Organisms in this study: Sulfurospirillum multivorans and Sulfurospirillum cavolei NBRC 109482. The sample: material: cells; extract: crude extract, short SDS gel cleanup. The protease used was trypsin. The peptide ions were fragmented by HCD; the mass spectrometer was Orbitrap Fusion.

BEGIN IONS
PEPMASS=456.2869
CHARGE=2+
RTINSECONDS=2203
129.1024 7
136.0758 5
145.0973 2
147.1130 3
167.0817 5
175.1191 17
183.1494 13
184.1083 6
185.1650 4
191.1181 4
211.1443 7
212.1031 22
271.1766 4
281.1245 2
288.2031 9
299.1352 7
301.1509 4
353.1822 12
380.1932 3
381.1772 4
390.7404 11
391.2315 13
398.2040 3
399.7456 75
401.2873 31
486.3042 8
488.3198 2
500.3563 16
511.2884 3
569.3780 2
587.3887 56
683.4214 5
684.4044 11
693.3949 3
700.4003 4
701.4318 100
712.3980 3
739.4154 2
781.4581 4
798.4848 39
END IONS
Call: LPNSVIIR [very strong]
Modified residues: none
Formula: C41H74N12O11
Calculated mass: 910.5600 Da
Explained intensity: 87%
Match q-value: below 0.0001
Protein: dTDP-4-dehydrorhamnose reductase (rfbD, A0AA86AMY1)
Protein's organism: Sulfurospirillum multivorans
Assignments:
175.12  y1
183.15  a2
184.11  int PN-28
211.14  b2
212.10  int PN
271.18  y2-17
281.12  int PNS-18
288.20  y2
299.14  int PNS
301.15  int NSV
390.74  y7-18^2
391.23  y7-17^2
398.20  int PNSV
399.75  y7^2
401.29  y3
500.36  y4
511.29  b5
569.38  y5-18
587.39  y5
683.42  y6-18
684.40  y6-17
701.43  y6
781.46  y7-17
798.48  y7